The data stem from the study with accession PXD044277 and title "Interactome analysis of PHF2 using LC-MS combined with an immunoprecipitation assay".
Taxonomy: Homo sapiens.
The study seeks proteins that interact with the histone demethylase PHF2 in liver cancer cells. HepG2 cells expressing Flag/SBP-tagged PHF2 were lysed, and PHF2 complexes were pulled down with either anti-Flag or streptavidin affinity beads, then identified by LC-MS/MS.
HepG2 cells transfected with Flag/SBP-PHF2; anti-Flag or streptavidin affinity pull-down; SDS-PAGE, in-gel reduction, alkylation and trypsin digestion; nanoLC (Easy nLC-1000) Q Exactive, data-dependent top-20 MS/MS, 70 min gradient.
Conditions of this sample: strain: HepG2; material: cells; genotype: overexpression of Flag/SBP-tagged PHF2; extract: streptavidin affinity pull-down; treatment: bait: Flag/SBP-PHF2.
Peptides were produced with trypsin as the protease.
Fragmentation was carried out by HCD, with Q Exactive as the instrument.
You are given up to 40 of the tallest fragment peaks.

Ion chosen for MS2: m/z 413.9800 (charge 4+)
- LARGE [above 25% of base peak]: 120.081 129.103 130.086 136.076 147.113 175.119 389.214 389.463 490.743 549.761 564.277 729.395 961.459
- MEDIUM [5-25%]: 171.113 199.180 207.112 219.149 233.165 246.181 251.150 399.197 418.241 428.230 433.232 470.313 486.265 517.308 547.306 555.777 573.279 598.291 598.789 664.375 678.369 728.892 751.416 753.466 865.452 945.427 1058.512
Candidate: VPTMRPSMSGLHLVK
Estimated confidence: 90%
Precursor error: +0.4 ppm | Share of listed intensity explained: 28% | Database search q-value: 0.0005 | Organism: Homo sapiens | Residues whose order the peaks leave open: M4-M8, S9-L13
Assignments: y1 = 147.113; y2 = 246.181; y7 = 753.466; y12++ = 678.369; y13++ = 728.892; y14++++ = 389.214; y1-H2O = 129.103; y1-NH3 = 130.086; y14++++ iso1 = 389.463; y13++ iso1 = 729.395